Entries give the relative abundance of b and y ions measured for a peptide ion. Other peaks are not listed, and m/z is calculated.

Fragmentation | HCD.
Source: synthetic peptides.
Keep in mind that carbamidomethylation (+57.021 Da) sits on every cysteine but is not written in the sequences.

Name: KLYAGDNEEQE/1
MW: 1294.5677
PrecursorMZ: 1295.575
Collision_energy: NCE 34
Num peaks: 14
148.060 4 y1+
242.186 9 b2+
276.119 23 y2+
405.162 8 y3+
405.250 30 b3+
476.287 50 b4+
533.308 25 b5+
648.335 100 b6+
762.378 28 b7+
820.296 8 y7+
891.421 51 b8+
1020.463 52 b9+
1054.396 20 y9+
1148.522 26 b10+

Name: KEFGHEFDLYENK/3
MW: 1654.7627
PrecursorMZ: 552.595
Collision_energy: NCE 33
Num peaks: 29
147.113 51 y1+
258.145 5 b2+
261.156 100 y2+
300.150 49 b5++
364.672 49 b6++
390.198 38 y3+
405.213 2 b3+
438.206 9 b7++
462.235 11 b4+
495.719 57 b8++
552.261 44 b9++
553.262 89 y4+
597.775 17 y9++
599.294 49 b5+
626.286 13 y10++
633.793 11 b10++
666.346 38 y5+
698.314 5 b11++
699.820 23 y11++
728.336 18 b6+
755.336 23 b12++
764.341 25 y12++
781.373 44 y6+
875.405 6 b7+
928.441 32 y7+
1057.484 18 y8+
1103.516 21 b9+
1251.564 3 y10+
1266.579 2 b10+

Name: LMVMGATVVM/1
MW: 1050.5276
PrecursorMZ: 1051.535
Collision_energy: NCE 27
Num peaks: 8
245.132 34 b2+
249.127 36 y2+
344.200 73 b3+
475.241 75 b4+
603.299 60 b6+
704.347 98 b7+
803.415 100 b8+
902.484 43 b9+

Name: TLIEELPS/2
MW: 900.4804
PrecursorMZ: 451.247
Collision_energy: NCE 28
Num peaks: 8
106.050 2 y1+
203.103 100 y2+
215.139 28 b2+
316.187 2 y3+
328.223 8 b3+
457.266 8 b4+
586.308 19 b5+
699.392 4 b6+

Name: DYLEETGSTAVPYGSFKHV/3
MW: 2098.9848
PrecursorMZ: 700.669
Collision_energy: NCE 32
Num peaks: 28
118.086 2 y1+
255.145 30 y2+
279.098 96 b2+
383.240 9 y3+
392.182 20 b3+
419.216 2 y7++
467.743 34 y8++
517.277 8 y9++
521.224 5 b4+
603.319 1 y11++
617.341 3 y5+
646.835 1 y12++
650.267 2 b5+
674.362 16 y6+
725.870 3 y14++
751.314 2 b6+
790.391 4 y15++
808.336 1 b7+
837.425 10 y7+
854.912 5 y16++
911.455 4 y17++
934.478 100 y8+
1033.547 10 y9+
1104.584 5 y10+
1205.631 3 y11+
1292.663 2 y12+
1349.685 2 y13+
1450.733 1 y14+

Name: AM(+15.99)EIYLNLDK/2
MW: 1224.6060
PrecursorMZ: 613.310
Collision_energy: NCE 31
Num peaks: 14
147.113 23 y1+
219.080 57 b2+
262.140 24 y2+
348.122 56 b3+
375.224 17 y3+
461.206 7 b4+
489.267 40 y4+
504.274 6 y8++
577.792 6 y9++
602.351 39 y5+
624.270 3 b5+
765.414 97 y6+
878.498 55 y7+
1007.541 100 y8+

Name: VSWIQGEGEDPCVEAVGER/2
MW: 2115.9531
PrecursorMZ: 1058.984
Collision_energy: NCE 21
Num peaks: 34
175.119 11 y1+
304.162 4 y2+
361.183 78 y3+
373.187 30 b3+
460.251 17 y4+
486.271 39 b4+
531.289 31 y5+
614.330 41 b5+
660.331 34 y6+
671.351 10 b6+
752.323 2 y14++
759.400 7 y7+
800.394 35 b7+
816.352 31 y15++
857.415 7 b8+
872.894 30 y16++
919.430 3 y8+
965.934 30 y17++
986.458 31 b9+
1009.450 5 y18++
1016.483 100 y9+
1101.485 50 b10+
1131.510 41 y10+
1260.552 11 y11+
1317.574 53 y12+
1358.568 5 b12+
1446.617 13 y13+
1457.637 10 b13+
1503.638 68 y14+
1586.679 9 b14+
1631.697 30 y15+
1744.781 4 y16+
1756.785 17 b16+
1942.849 3 b18+

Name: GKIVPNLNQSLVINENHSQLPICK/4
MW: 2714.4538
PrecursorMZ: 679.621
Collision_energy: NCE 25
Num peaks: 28
147.113 8 y1+
186.124 14 b2+
299.208 8 b3+
307.143 12 y2+
398.276 73 b4+
482.782 9 b9++
517.280 53 y4+
517.936 5 y13+++
526.298 20 b10++
548.782 5 y9++
582.840 9 b11++
609.372 10 b6+
613.303 8 y10++
627.328 4 y16+++
630.364 5 y5+
632.375 5 b12++
670.325 45 y11++
722.456 10 b7+
726.867 100 y12++
773.402 79 y20+++
776.401 100 y13++
832.943 50 y14++
845.455 6 y7+
876.459 55 y15++
940.488 14 y16++
997.510 9 y17++
1051.589 9 b10+
1164.674 6 b11+

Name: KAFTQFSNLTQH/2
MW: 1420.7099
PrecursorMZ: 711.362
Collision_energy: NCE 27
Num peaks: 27
156.077 100 y1+
200.139 10 b2+
284.135 14 y2+
347.208 13 b3+
385.183 21 y3+
448.255 6 b4+
487.738 1 y8++
498.267 7 y4+
519.274 2 b9++
538.262 2 y9++
569.798 5 b10++
576.314 9 b5+
611.796 2 y10++
612.310 9 y5+
633.828 2 b11++
699.342 22 y6+
723.382 11 b6+
810.414 4 b7+
846.410 26 y7+
924.457 10 b8+
974.469 11 y8+
1037.542 15 b9+
1075.517 17 y9+
1138.589 14 b10+
1222.585 13 y10+
1266.648 21 b11+
1293.622 9 y11+

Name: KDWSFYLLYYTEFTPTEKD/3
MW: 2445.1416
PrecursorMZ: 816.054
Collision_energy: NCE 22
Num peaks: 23
134.045 8 y1+
262.140 20 y2+
470.732 10 b7++
527.274 13 b8++
534.248 13 y9++
589.283 89 y5+
608.805 12 b9++
615.780 14 y10++
690.330 53 y6+
690.337 53 b10++
740.861 12 b11++
805.382 20 b12++
810.396 100 y13++
827.372 22 b6+
837.399 67 y7+
940.456 21 b7+
966.441 45 y8+
1053.540 50 b8+
1067.489 58 y9+
1216.604 35 b9+
1230.552 31 y10+
1379.667 13 b10+
1393.616 17 y11+

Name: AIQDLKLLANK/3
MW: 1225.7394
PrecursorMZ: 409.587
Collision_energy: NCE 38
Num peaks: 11
147.113 98 y1+
185.128 52 b2+
261.156 100 y2+
332.193 96 y3+
343.732 13 y6++
400.274 9 y7++
445.277 74 y4+
558.361 76 y5+
686.456 37 y6+
799.540 13 y7+
914.567 13 y8+